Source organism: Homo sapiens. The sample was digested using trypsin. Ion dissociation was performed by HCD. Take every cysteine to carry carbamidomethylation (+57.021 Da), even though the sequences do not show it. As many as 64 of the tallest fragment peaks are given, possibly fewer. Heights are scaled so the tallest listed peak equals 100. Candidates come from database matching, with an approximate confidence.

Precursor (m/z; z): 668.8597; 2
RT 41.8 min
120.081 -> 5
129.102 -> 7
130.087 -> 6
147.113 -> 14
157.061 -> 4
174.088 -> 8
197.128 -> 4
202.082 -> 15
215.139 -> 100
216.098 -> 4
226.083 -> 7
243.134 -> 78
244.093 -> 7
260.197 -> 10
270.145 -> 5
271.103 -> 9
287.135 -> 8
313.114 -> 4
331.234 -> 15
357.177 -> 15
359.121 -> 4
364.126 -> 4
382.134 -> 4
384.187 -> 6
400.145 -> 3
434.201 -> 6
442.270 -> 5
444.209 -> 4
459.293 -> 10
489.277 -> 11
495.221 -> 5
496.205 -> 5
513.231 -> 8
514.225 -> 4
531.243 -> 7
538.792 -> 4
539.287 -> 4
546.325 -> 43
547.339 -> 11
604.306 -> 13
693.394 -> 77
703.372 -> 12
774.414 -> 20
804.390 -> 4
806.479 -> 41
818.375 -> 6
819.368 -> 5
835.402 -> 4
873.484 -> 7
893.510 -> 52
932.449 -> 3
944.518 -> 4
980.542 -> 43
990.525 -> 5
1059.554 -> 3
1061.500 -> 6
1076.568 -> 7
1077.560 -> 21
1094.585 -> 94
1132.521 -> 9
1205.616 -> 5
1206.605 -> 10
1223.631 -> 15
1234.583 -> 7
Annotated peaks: 147.11 -> y1 +K, 260.20 -> y2 +L, 331.23 -> y3 +A, 459.29 -> y4 +Q, 546.33 -> y5 +S, 693.39 -> y6 +F, 806.48 -> y7 +L, 893.51 -> y8 +S, 980.54 -> y9 +S, 1094.59 -> y10 +N, 1223.63 -> y11 +E, 243.13 -> b2 +LE, 357.18 -> b3 +N, 444.21 -> b4 +S, 531.24 -> b5 +S, 129.10 -> y1-H2O, 130.09 -> y1-NH3, 442.27 -> y4-NH3, 1076.57 -> y10-H2O, 1077.56 -> y10-NH3, 538.79 -> y10-H2O++, 539.29 -> y10-NH3++, 1205.62 -> y11-H2O, 1206.61 -> y11-NH3, 513.23 -> b5-H2O, 215.14 -> a2, 174.09 -> internal NS-CO, 202.08 -> internal NS, 216.10 -> internal SQ, 226.08 -> internal EN-H2O, 244.09 -> internal EN, 287.14 -> internal SQA, 434.20 -> internal FSQA, 120.08 -> F immonium
Sequence: LENSSLFSQALK
Conf.: secure
Also possible: none found
Formula: C59H97N15O20
Error: +1.1 ppm
Share of listed intensity explained: 80%
Bonds covered: 11 of 11
From protein: Coiled-coil domain-containing protein 89 (CCDC89, Q8N998)
Organism: Homo sapiens
Measured neutral mass: 1335.705 Da
Order not shown by the fragments: none